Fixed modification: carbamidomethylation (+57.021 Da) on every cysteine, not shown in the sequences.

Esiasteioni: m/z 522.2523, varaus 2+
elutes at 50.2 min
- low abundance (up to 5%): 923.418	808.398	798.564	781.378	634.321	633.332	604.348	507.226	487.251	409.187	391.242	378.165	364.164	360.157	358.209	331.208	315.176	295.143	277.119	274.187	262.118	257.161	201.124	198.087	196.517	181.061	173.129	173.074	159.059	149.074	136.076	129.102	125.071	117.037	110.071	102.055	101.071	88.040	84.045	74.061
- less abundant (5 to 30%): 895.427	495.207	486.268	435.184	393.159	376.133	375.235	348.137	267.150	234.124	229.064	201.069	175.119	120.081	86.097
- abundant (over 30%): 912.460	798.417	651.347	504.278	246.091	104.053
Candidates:
  MNFFETVR - very high, 99%
Mods: none
Calculated monoisotopic mass: 1042.4906 Da
Precursor mass error: -0.5 ppm
Species: Sordaria macrospora
Stretches of unproven order: none
Annotation: immonium M (104.05); y(6) (798.42); y(5) (651.35); y(4) (504.28); b(2) (246.09); y(7) (912.46); immonium F (120.08); y(3) (375.24); y(1) (175.12); b(2)-NH3 (229.06); y(7)-NH3 (895.43); b(3) (393.16); int(NF-CO) (234.12); y(4)-H2O (486.27); int(FF-CO) (267.15); b(3)-NH3 (376.13); y(2) (274.19); int(FF) (295.14); y(2)-NH3 (257.16); int(NF) (262.12); y(3)-NH3 (358.21); int(TV) (201.12); immonium E-H2O (84.05); int(FET-H2O) (360.16); int(TV-CO) (173.13); immonium E (102.06); int(FE) (277.12); y(5)-NH3 (634.32); immonium T (74.06); y(4)-NH3 (487.25); y(5)-H2O (633.33); int(NFF) (409.19); int(FET) (378.17)

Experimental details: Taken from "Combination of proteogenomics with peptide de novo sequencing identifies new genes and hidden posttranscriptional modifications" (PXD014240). The sample was sourced from Sordaria macrospora. The sample: strain: R19027 (wild type); genotype: wild type; genome: PRJNA391581; material: mycelium; time: 7 days; medium: BMM liquid medium; method: trypsin digestion, pH 8. Proteins were subjected to digestion with trypsin.